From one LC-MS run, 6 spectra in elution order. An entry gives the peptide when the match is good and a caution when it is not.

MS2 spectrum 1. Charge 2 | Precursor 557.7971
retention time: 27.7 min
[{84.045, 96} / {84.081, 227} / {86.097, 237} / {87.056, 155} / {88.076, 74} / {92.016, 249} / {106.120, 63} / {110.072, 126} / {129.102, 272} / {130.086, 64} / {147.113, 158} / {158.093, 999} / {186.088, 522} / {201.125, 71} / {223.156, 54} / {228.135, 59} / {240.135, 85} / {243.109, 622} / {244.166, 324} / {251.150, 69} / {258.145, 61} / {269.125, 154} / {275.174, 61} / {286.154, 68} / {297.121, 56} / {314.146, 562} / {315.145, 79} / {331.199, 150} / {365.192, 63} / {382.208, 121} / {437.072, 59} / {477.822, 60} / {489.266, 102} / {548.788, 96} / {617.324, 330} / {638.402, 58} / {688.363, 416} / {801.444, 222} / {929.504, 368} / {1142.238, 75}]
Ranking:
  (+57.02)-GAGAIAGASASPK - fair
Peak identities: 158.093 -> a2, 243.109 -> b3, 314.146 -> b4, 186.088 -> b2, 688.363 -> y8, 929.504 -> y11, 617.324 -> y7, 244.166 -> y2, 129.102 -> y1-H2O, 86.097 -> imm. L/I, 84.081 -> imm. K-NH3, 801.444 -> y9, 147.113 -> y1, 87.056 -> a1, 331.199 -> y3, 489.266 -> y5, 548.788 -> precursor-H2O(2+), 286.154 -> a4, 130.086 -> y1-NH3

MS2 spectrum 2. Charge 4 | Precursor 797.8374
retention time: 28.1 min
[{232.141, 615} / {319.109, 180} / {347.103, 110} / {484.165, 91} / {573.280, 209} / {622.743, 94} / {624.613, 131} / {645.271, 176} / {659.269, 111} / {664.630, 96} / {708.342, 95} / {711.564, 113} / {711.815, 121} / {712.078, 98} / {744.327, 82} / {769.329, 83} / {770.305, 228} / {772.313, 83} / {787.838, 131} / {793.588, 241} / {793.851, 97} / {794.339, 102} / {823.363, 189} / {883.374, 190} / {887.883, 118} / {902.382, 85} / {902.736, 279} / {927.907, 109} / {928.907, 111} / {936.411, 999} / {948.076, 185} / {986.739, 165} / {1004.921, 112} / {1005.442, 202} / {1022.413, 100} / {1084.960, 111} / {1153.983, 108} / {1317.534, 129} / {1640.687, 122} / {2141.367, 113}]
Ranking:
  (+57.02)-C(+57.02)EHSQALHC(+57.02)HPEAC(+57.02)GPDATC(+57.02)VNRPDGR - speculative
Peak identities: 936.411 -> y17(2+), 232.141 -> y2, 793.588 -> precursor-NH3(4+), 573.280 -> y10(2+), 883.374 -> b7, 823.363 -> y15(2+), 948.076 -> b24(3+), 319.109 -> a2, 624.613 -> y17(3+), 787.838 -> y14(2+), 1317.534 -> b10, 887.883 -> y16(2+), 659.269 -> b10(2+), 1084.960 -> y19(2+), 347.103 -> b2, 927.907 -> y17-NH3(2+), 1022.413 -> b17(2+), 484.165 -> b3, 772.313 -> b12(2+), 769.329 -> y20(3+)

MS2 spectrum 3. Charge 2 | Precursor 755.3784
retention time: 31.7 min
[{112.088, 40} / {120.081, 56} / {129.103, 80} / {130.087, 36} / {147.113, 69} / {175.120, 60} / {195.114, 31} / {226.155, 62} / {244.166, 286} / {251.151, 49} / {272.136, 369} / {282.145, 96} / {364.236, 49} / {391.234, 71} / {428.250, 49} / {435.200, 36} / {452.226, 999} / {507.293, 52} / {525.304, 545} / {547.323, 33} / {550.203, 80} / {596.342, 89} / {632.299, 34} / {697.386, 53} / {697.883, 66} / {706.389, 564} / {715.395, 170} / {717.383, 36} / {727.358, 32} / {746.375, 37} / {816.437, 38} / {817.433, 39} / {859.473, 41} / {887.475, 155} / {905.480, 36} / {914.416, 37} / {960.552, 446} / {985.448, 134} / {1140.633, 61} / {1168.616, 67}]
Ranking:
  RDPT(+79.97)PPAVAPPSPK - firm
Molecular formula: C64H105N18O22P
Matched intensity: 84%
Peak identities: 452.226 -> b4-H3PO4, 706.389 -> precursor-H3PO4(2+), 525.304 -> y5, 960.552 -> y10, 272.136 -> b2, 244.166 -> y2, 887.475 -> b9-H3PO4, 985.448 -> b9, 282.145 -> int(PPS), 596.342 -> y6, 550.203 -> b4, 129.103 -> y1-H2O, 147.113 -> y1, 1168.616 -> b12-H3PO4, 226.155 -> y2-H2O, 1140.633 -> y12-H3PO4, 507.293 -> y5-H2O, 428.250 -> y4, 112.088 -> imm. R-NH3, 816.437 -> b8-H3PO4, 914.416 -> b8, 746.375 -> precursor-H2O(2+), 130.087 -> y1-NH3, 195.114 -> int(PP)

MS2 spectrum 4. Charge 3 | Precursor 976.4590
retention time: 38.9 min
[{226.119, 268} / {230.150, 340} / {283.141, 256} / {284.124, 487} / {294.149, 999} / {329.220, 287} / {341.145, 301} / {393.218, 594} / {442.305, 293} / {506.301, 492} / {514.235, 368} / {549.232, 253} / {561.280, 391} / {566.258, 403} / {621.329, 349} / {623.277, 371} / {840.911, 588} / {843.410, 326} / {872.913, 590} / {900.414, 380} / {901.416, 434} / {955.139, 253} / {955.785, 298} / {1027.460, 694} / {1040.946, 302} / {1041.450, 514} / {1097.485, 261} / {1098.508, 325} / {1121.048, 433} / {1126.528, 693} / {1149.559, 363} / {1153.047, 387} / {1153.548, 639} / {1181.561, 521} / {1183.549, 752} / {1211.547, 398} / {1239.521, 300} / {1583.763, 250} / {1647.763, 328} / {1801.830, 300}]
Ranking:
  GPEGPQGPP(+15.99)GHVGPP(+15.99)GPDEC(+57.02)EILDIVM(+15.99)K - fair
Peak identities: 294.149 -> y2, 1183.549 -> b13, 1027.460 -> b11, 1126.528 -> b12, 1153.548 -> y21(2+) isotope, 393.218 -> y3, 872.913 -> y15(2+), 840.911 -> y15-CH4SO(2+), 1181.561 -> y22(2+), 1041.450 -> b21(2+) isotope, 506.301 -> y4, 284.124 -> b3, 901.416 -> y16(2+), 1121.048 -> y21-CH4SO(2+), 566.258 -> b6, 1211.547 -> b24(2+), 561.280 -> int(PP(+15.99)GHVG), 1153.047 -> y21(2+), 623.277 -> b7, 514.235 -> b11(2+), 1149.559 -> y22-CH4SO(2+), 621.329 -> y5, 230.150 -> y2-CH4SO, 1647.763 -> y14, 1040.946 -> b21(2+), 341.145 -> b4, 1801.830 -> y16, 442.305 -> y4-CH4SO, 329.220 -> y3-CH4SO, 226.119 -> int(PQ), 1097.485 -> b22(2+), 283.141 -> int(GPQ), 549.232 -> b6-NH3, 1583.763 -> y14-CH4SO

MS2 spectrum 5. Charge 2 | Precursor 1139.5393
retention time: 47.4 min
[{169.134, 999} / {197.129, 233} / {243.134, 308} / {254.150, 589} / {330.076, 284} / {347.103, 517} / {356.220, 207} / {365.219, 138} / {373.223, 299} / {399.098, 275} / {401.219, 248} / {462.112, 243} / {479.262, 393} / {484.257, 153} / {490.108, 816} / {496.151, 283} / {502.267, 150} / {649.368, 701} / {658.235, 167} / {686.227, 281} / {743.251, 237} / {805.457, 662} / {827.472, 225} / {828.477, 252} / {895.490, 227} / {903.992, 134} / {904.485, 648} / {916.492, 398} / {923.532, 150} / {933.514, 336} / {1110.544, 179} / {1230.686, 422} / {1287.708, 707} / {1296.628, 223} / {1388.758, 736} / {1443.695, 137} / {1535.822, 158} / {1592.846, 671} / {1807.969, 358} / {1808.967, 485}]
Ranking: unassigned

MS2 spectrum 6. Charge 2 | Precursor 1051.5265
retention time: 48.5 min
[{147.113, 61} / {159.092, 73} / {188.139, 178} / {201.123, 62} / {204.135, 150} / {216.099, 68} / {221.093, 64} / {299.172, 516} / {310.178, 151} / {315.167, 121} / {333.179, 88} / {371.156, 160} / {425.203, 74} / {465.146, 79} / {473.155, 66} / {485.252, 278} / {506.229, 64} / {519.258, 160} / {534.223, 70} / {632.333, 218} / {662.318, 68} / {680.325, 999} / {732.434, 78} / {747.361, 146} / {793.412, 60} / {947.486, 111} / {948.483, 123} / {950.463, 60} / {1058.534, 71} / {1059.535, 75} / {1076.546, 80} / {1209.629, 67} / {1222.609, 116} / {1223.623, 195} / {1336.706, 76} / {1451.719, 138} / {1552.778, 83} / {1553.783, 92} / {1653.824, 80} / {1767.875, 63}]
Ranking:
  (+57.02)-IQWFFNGVM(+15.99)LIPSADYK - fair
Peak identities: 680.325 -> y6, 299.172 -> b2, 485.252 -> b3, 371.156 -> int(PSAD), 310.178 -> y2, 425.203 -> y3, 159.092 -> imm. W, 534.223 -> int(PSADY), 662.318 -> y6-H2O, 1209.629 -> y11, 147.113 -> y1, 793.412 -> y7, 950.463 -> b7

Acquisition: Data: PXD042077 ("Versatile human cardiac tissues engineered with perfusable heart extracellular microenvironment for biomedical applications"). Sample from Sus scrofa domesticus. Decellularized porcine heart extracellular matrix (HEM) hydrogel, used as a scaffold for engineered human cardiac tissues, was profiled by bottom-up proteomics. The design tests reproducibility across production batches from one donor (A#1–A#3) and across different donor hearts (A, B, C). Experimental condition: material: decellularized heart extracellular matrix hydrogel. The proteins had been digested by trypsin. MS/MS on Q Exactive HF, fragmentation by HCD.